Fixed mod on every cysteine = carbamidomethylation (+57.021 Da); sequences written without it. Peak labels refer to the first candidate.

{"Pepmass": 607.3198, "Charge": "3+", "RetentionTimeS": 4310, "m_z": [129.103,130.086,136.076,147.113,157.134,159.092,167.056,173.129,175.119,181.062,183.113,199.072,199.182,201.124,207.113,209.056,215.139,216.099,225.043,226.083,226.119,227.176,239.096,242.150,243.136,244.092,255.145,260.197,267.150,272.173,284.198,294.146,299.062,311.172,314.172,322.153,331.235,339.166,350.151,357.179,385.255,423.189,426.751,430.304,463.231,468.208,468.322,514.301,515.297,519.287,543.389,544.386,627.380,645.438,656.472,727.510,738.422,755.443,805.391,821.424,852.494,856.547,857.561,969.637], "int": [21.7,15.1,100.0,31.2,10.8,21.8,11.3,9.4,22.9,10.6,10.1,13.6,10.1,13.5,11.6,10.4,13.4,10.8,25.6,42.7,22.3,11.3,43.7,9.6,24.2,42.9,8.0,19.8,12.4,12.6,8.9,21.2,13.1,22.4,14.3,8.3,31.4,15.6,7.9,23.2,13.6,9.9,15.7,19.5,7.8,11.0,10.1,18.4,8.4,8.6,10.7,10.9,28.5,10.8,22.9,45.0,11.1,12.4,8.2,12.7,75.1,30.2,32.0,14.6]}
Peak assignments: immonium Y 136.076 | y(7)+ 852.494 | y(5)+ 627.380 | int LEN 357.179 | y(1)+ 175.119 | immonium W 159.092 | y(4)+ 514.301 | y(7)++ 426.751 | int LEN-H2O 339.166 | y(3)+ 385.255 | y(2)+ 272.173 | y(6)+ 755.443 | y(6)-NH3+ 738.422 | a(2)+ 322.153 | b(6)+ 805.391 | y(2)-NH3+ 255.145 | b(2)+ 350.151 | b(3)+ 463.231
Candidate: WYLENVYPQLEIPR
Confidence: high, 99%
Elemental formula: C87H126N20O23 | Calculated monoisotopic mass: 1818.9305 Da | Share of listed intensity explained: 33% | Backbone bonds with an ion: 10 of 13 | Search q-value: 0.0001 | Neutral mass: 1818.938 Da | Order not shown by the fragments: W1-Y2, E4-V6

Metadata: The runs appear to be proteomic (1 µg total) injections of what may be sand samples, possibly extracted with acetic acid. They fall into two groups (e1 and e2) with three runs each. The proteins were cleaved with trypsin. Precursors were fragmented using HCD.